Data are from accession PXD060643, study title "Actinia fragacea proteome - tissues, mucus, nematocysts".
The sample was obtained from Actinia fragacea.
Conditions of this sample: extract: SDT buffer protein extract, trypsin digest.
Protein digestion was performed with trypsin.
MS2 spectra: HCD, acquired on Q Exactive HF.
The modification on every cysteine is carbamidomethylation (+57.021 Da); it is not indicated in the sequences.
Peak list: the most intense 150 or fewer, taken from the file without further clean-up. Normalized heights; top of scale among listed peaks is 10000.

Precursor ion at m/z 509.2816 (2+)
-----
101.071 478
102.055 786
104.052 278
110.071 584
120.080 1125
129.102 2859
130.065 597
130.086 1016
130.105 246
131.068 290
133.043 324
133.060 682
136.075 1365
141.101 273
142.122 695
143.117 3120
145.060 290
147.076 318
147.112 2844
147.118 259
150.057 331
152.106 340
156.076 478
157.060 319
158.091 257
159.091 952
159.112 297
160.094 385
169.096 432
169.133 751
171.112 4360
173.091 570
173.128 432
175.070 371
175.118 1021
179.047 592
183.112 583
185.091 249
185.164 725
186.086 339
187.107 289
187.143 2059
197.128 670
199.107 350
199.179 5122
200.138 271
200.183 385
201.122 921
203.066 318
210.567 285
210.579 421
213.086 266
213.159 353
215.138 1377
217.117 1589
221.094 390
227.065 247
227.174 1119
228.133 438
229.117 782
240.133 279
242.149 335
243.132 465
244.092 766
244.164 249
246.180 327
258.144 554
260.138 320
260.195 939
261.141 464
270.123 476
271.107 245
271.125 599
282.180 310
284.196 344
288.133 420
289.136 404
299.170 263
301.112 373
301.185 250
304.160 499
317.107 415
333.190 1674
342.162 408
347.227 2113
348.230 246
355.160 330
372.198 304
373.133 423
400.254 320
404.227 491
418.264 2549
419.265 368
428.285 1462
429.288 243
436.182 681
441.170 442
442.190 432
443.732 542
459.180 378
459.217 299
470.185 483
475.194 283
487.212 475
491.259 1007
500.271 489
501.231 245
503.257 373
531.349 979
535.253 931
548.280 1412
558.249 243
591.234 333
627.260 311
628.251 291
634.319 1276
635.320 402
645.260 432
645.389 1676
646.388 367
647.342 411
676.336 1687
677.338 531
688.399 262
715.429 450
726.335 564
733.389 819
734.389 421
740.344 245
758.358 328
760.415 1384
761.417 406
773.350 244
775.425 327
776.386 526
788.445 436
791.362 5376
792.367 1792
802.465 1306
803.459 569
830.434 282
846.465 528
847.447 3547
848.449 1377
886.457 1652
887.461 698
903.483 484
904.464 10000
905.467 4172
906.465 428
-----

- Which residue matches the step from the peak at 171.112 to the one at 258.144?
  The difference is 87.032, which corresponds to serine (S), residue mass 87.032.

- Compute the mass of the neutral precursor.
  1016.549 Da, found by subtracting 1.00728 from the m/z and multiplying the difference by 2.

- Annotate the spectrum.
  m/z 147.112: y1
m/z 260.195: y2
m/z 347.227: y3
m/z 418.264: y4
m/z 531.349: y5
m/z 645.389: y6
m/z 760.415: y7
m/z 847.447: y8
m/z 904.464: y9
m/z 171.112: b2
m/z 258.144: b3
m/z 487.212: b5
m/z 758.358: b8
m/z 129.102: y1-H2O
m/z 130.086: y1-NH3
m/z 400.254: y4-H2O
m/z 372.198: y7-NH3²⁺
m/z 886.457: y9-H2O
m/z 443.732: y9-H2O²⁺
m/z 240.133: b3-H2O
m/z 355.160: b4-H2O
m/z 470.185: b5-NH3
m/z 143.117: a2
m/z 459.217: a5
m/z 500.271: precursor-H2O²⁺
m/z 299.170: int NLA
m/z 317.107: int SDN
m/z 130.105: y1-H2O+i
m/z 348.230: y3+i
m/z 419.265: y4+i
m/z 646.388: y6+i
m/z 761.417: y7+i
m/z 848.449: y8+i
m/z 887.461: y9-H2O+i
m/z 905.467: y9+i
m/z 906.465: y9+2i

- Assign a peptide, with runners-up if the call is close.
  1. LGSDNLASLK - 99%

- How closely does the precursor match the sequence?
  Error -1.5 ppm vs. calculated m/z 509.2824.